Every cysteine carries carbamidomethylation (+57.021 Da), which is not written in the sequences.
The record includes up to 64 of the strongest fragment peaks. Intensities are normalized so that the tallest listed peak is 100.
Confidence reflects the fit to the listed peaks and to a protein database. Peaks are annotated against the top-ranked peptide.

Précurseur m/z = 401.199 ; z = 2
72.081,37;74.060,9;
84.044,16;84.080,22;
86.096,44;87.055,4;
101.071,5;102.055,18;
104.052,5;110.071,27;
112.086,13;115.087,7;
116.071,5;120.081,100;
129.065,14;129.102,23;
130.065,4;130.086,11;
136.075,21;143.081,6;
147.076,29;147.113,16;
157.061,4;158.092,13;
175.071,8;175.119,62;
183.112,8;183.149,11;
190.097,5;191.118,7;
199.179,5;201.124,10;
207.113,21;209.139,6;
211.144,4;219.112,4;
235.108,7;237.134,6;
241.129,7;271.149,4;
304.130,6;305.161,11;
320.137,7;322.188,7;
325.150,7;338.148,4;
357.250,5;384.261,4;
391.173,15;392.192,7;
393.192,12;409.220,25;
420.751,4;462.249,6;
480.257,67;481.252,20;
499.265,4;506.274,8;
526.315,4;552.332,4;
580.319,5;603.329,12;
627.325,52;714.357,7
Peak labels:
| m/z | ion |
|---|---|
| 175.119 | y1 |
| 322.188 | y2 |
| 409.220 | y3 |
| 480.257 | y4 |
| 627.325 | y5 |
| 714.357 | y6 |
| 175.071 | b2 |
| 158.092 | y1-NH3 |
| 305.161 | y2-NH3 |
| 462.249 | y4-H2O |
| 157.061 | b2-H2O |
| 304.130 | b3-H2O |
| 147.076 | a2 |
| 392.192 | parent-H2O²⁺ |
| 191.118 | int. FA-CO |
| 207.113 | int. SF-CO |
| 219.112 | int. FA |
| 235.108 | int. SF |
| 112.086 | imm. R-NH3 |
| 120.081 | imm. F |
Top candidate: SSFASFR, probability 99%
Molecular formula: C36H52N10O11
Calculated mass: 800.3817 Da
Matched intensity: 49%
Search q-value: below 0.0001

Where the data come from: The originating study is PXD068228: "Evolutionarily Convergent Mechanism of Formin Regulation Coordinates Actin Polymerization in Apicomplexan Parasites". Sample from Toxoplasma gondii ME49. Experimental condition: strain: ME49; extract: in-gel tryptic digest. Protease: trypsin. Mass spectrometer used: Orbitrap Eclipse.